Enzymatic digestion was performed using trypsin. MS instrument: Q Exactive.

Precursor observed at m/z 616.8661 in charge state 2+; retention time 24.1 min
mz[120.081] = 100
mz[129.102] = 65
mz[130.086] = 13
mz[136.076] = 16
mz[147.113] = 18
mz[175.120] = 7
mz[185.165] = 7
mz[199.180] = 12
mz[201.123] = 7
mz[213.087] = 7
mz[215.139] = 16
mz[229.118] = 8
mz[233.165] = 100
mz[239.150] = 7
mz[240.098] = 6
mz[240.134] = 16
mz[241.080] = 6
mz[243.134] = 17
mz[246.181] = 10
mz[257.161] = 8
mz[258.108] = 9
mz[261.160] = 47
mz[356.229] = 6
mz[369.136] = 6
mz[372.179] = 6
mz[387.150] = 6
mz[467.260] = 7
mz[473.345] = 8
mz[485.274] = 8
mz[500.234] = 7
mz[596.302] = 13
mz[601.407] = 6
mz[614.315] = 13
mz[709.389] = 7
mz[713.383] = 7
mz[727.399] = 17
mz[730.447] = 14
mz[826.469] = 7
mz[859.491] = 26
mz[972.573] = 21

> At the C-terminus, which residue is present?
K, that is, lysine.

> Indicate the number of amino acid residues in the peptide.
The peptide has 10 residues.

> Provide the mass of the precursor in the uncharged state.
The expression (m/z − 1.00728) × 2 evaluates to 1231.718 Da.

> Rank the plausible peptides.
FLIEEQKVVK
Estimated confidence: almost certain, 99%

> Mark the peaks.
{"120.081": "immonium F", "129.102": "y1-H2O", "130.086": "y1-NH3", "147.113": "y1", "215.139": "IE-CO internal", "233.165": "a2", "240.098": "EQ-H2O internal", "243.134": "IE internal", "246.181": "y2", "257.161": "QK internal", "258.108": "EQ internal", "261.160": "b2", "356.229": "b3-H2O", "372.179": "IEE internal", "387.150": "EEQ internal", "473.345": "y4", "485.274": "b4-H2O", "500.234": "IEEQ internal", "601.407": "y5", "614.315": "b5-H2O", "730.447": "y6", "859.491": "y7", "972.573": "y8"}

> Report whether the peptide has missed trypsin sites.
missed=1; after K7.

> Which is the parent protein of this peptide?
Ribosomal protein L34e (AA0117_g11508, A0A177DLT0, Alternaria alternata), residues 94 to 103.

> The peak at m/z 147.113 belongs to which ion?
The identity of the m/z 147.113 peak is y1: the last residue (K), charge 1+.